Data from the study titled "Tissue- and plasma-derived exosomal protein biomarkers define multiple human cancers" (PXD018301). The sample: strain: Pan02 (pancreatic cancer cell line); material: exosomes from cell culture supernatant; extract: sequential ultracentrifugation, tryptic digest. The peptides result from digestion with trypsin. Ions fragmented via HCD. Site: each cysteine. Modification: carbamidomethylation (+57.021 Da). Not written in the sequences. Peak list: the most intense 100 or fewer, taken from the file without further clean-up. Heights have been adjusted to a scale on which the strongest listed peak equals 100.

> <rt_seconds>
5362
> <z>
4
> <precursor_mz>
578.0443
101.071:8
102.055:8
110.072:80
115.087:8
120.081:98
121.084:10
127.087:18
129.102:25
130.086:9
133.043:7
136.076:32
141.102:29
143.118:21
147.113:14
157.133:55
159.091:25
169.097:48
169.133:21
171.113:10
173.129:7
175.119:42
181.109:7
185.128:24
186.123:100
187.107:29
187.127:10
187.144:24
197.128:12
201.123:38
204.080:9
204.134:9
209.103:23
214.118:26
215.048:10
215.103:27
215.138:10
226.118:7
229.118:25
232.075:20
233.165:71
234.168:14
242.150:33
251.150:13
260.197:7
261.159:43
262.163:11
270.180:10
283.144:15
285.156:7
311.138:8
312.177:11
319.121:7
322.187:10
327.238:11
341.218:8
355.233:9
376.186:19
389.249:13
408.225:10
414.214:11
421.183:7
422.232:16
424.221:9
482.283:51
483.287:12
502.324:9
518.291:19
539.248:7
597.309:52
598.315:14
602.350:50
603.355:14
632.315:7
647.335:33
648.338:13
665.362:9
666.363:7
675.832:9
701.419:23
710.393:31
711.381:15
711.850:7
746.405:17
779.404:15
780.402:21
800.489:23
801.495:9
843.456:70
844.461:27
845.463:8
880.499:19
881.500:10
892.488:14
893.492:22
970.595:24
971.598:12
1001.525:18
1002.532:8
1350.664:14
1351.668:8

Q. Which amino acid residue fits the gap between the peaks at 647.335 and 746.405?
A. Observed 99.070, residue mass 99.068, matched to valine (V).

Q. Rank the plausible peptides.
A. VDLFYLHAPDHSAPVEETLR, probability 0.99

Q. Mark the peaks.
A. y3-H2O++ at 186.123, imm(F) at 120.081, imm(H) at 110.072, y7+ at 843.456, y1+ at 175.119, y5+ at 647.335, imm(Y) at 136.076, a2+ at 187.107, y7+ iso1 at 844.461, b2+ at 215.103, y4+ at 518.291, internal DLF at 376.186, y9+ at 1001.525, y6+ at 746.405, y7++ at 422.232, y12+ at 1350.664, y3+ at 389.249, y5+ iso1 at 648.338, internal YLH at 414.214, internal LHA at 322.187, imm(F) iso1 at 121.084, internal LFY at 424.221, y12++ at 675.832, imm(E) at 102.055, y7+ iso2 at 845.463, y9+ iso1 at 1002.532, y12+ iso1 at 1351.668, internal HAPD at 421.183, internal DLFY at 539.248

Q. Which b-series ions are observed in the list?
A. b2.

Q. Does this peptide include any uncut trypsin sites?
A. No.

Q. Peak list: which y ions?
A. y1, y3, y4, y5, y6, y7, y9 and y12.